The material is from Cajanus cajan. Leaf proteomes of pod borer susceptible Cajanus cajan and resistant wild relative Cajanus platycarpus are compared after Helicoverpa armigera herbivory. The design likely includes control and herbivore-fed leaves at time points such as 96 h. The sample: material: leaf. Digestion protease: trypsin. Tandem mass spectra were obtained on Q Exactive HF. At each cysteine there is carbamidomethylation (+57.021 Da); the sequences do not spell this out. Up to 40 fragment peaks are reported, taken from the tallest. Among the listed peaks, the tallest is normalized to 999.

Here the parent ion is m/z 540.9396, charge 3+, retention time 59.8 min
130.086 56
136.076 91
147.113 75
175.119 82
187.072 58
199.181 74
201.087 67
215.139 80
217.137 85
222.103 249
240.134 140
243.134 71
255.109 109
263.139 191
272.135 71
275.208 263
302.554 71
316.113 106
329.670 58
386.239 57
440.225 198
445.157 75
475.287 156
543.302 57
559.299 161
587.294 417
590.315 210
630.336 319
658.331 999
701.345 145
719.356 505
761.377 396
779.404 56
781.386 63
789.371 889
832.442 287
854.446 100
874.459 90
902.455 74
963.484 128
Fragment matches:
| m/z | ion |
|---|---|
| 147.113 | y1 +K |
| 275.208 | y2 +K |
| 475.287 | y4 +AE |
| 590.315 | y5 +D |
| 719.356 | y6 +E |
| 832.442 | y7 +I |
| 963.484 | y8 +M |
| 272.135 | b2 +DR |
| 440.225 | b4 +PA |
| 587.294 | b5 +F |
| 658.331 | b6 +A |
| 329.670 | b6 2+ |
| 789.371 | b7 +M |
| 902.455 | b8 +I |
| 130.086 | y1-NH3 |
| 386.239 | y3-H2O |
| 701.345 | y6-H2O |
| 255.109 | b2-NH3 |
| 559.299 | a5 |
| 630.336 | a6 |
| 761.377 | a7 |
| 874.459 | a8 |
| 187.072 | internal DA |
| 201.087 | internal AE |
| 215.139 | internal IE-CO |
| 243.134 | internal IE |
| 316.113 | internal EDA |
| 445.157 | internal EDAE |
Interpretation: DRPAFAMIEDAEKK, probability 0.99
Elemental formula: C70H113N19O23S | Mass error: -0.5 ppm | Matched intensity: 83% | Bond coverage: 10 of 13 | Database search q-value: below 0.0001 | Protein: Cysteine synthase (KK1_018812, A0A151TB03) | Position in protein: 74-87 | Species: Cajanus cajan | Observed mass: 1619.797 Da | Order taken from the database: D1-R2, P3-A4, A11-E12